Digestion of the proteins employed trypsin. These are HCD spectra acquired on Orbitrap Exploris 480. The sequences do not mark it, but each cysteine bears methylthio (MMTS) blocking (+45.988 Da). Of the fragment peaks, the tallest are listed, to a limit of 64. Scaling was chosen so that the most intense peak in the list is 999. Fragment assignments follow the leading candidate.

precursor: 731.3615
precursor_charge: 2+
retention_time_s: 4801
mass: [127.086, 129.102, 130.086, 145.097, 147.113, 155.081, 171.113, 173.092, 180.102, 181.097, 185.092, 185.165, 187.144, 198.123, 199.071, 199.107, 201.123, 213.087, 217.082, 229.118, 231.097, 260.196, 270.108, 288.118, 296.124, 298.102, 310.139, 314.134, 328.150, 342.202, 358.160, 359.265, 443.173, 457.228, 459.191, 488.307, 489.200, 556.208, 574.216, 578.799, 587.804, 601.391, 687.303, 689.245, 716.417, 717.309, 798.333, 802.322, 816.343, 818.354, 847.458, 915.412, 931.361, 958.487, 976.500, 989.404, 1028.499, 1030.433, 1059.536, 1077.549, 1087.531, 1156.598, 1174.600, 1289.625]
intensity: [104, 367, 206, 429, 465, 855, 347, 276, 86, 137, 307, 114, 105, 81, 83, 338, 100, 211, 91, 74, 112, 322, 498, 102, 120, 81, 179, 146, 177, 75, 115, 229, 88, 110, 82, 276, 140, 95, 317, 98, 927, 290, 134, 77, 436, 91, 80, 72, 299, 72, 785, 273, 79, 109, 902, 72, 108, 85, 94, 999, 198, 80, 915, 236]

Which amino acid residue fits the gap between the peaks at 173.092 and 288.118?
The separation is 115.026, consistent with aspartate (D) at residue mass 115.027.

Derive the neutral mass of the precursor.
From (m/z − 1.00728) × 2 we get 1460.708 Da.

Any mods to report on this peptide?
No modifications to list.

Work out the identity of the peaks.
[(147.113, "y1"), (260.196, "y2"), (359.265, "y3"), (488.307, "y4"), (601.391, "y5"), (716.417, "y6"), (847.458, "y7"), (976.500, "y8"), (1077.549, "y9"), (1174.600, "y10"), (587.804, "y10++"), (1289.625, "y11"), (173.092, "b2"), (288.118, "b3"), (129.102, "y1-H2O"), (130.086, "y1-NH3"), (958.487, "y8-H2O"), (1059.536, "y9-H2O"), (1156.598, "y10-H2O"), (578.799, "y10-H2O++"), (155.081, "b2-H2O"), (270.108, "b3-H2O"), (145.097, "a2"), (171.113, "PT-CO internal"), (181.097, "PT-H2O internal"), (185.092, "DP-CO internal"), (199.071, "TD-H2O internal"), (199.107, "PT internal"), (201.123, "DI-CO internal"), (213.087, "DP internal"), (217.082, "TD internal"), (229.118, "DI internal"), (231.097, "TE internal"), (296.124, "TDP-H2O internal"), (310.139, "PTE-H2O internal"), (314.134, "TDP internal"), (328.150, "PTE internal"), (342.202, "IEV internal"), (358.160, "DIE internal"), (443.173, "DPTE internal"), (457.228, "DIEV internal"), (459.191, "PTEM internal"), (489.200, "EMDI internal"), (574.216, "PTEMD internal"), (687.303, "PTEMDI internal")]

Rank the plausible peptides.
ATDPTEMDIEVIK [99%]

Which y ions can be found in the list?
y1, y2, y3, y4, y5, y6, y7, y8, y9, y10 and y11.